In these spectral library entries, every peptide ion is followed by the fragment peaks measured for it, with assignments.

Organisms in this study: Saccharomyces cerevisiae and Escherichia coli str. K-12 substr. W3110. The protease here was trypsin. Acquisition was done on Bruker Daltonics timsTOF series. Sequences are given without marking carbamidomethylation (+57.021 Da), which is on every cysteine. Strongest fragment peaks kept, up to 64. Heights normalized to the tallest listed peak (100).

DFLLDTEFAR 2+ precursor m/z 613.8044
- 228.138, 4
- 235.111, 24 = a2
- 235.145, 4
- 263.103, 14 = b2
- 283.142, 4
- 311.105, 6
- 330.204, 5
- 353.224, 3
- 356.233, 4
- 358.213, 3
- 375.221, 4
- 376.183, 8 = b3
- 376.198, 4 = y3-NH3
- 413.245, 3
- 414.934, 4
- 428.797, 5
- 436.233, 4
- 460.296, 3
- 468.227, 4
- 485.220, 5
- 489.278, 3 = b4
- 506.241, 4
- 516.663, 6
- 517.277, 5
- 522.261, 12 = y4
- 525.303, 4
- 526.262, 3
- 538.346, 6
- 544.300, 4
- 554.022, 5
- 563.835, 8
- 569.253, 3
- 570.831, 4
- 574.793, 4
- 579.367, 4
- 582.272, 4
- 590.847, 4
- 595.345, 4
- 602.714, 4
- 605.300, 3 = precursor-NH3++
- 605.370, 6
- 607.727, 6
- 617.889, 4
- 623.311, 41 = y5
- 647.919, 4
- 668.379, 4
- 720.343, 4 = y6-H2O
- 723.382, 4
- 725.447, 4
- 729.418, 7
- 738.339, 86 = y6
- 759.396, 5
- 781.451, 4
- 802.460, 5
- 834.414, 3 = y7-NH3
- 851.427, 100 = y7
- 852.468, 4
- 852.637, 3
- 853.458, 3
- 913.557, 4
- 914.543, 6
- 938.576, 3
- 964.505, 48 = y8
- 1041.605, 4
Confidence in the match: almost certain

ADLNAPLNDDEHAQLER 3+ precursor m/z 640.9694
- 201.121, 3
- 290.150, 2
- 324.117, 2
- 325.186, 4 = internal-PLN
- 325.201, 2
- 337.161, 2 = internal-HAQ
- 369.179, 3
- 372.150, 3
- 397.175, 2 = b4-NH3
- 432.720, 2 = y7-H2O++
- 440.211, 5 = internal-PLND
- 480.224, 2
- 485.236, 14 = b5
- 545.303, 5 = y4
- 566.970, 2
- 596.245, 2
- 597.283, 2
- 600.295, 2
- 605.264, 3 = y10-NH3++
- 613.821, 2
- 616.340, 6 = y5
- 616.361, 3
- 619.301, 2
- 652.833, 2
- 670.317, 8 = y11++
- 675.305, 2
- 685.670, 2
- 701.837, 2
- 710.339, 6
- 712.345, 3
- 718.845, 20 = y12++
- 724.003, 3
- 735.316, 2
- 735.384, 2 = y6-H2O
- 753.404, 6 = y6
- 755.836, 2
- 776.384, 2
- 795.379, 2
- 802.372, 2 = y14-H2O++
- 803.369, 4
- 816.862, 2
- 823.379, 3
- 827.380, 3
- 831.897, 3
- 853.901, 2
- 855.402, 4
- 855.909, 6
- 857.393, 2
- 864.391, 2
- 882.439, 5 = y7
- 893.387, 3
- 1112.495, 3 = y9
- 1226.531, 27 = y10
- 1236.521, 2
- 1350.614, 2
- 1419.647, 8 = y12-NH3
- 1419.660, 11
- 1436.671, 100 = y12
- 1507.710, 9 = y13
- 1621.751, 7 = y14
- 1645.804, 9
- 1734.830, 4 = y15
- 1903.896, 7
- 1921.965, 6
Confidence in the match: almost certain